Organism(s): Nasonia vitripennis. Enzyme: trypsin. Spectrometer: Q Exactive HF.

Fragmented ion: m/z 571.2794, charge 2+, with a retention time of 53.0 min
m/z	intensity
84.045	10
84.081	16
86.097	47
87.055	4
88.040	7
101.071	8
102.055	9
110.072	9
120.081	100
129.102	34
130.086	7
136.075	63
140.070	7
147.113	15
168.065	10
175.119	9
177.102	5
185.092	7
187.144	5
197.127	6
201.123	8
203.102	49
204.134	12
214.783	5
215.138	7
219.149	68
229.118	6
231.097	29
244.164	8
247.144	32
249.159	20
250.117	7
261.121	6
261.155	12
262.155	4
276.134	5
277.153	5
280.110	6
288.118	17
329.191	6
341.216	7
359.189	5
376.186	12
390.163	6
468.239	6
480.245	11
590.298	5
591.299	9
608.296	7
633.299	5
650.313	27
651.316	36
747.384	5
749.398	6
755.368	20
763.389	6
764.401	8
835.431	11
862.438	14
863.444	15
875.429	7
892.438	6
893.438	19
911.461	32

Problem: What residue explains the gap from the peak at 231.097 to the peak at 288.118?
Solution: Here the gap is 57.021, a match for glycine (G) with its residue mass of 57.021.

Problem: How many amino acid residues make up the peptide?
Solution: 10 residues.

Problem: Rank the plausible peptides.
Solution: TEGVFQFEGK (confidence 99%)

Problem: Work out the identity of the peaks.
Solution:
- y1, 147.11
- y2, 204.13
- y4, 480.25
- y6, 755.37
- y8, 911.46
- b2, 231.10
- b3, 288.12
- y1-H2O, 129.10
- y1-NH3, 130.09
- y5-H2O, 590.30
- a2, 203.10
- immonium E-H2O, 84.05
- immonium K-NH3, 84.08
- immonium Q, 101.07
- immonium E, 102.06
- immonium F, 120.08

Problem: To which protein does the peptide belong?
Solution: Cytoplasmic aconitate hydratase (A0A7M7TAC9), residues 414 to 423.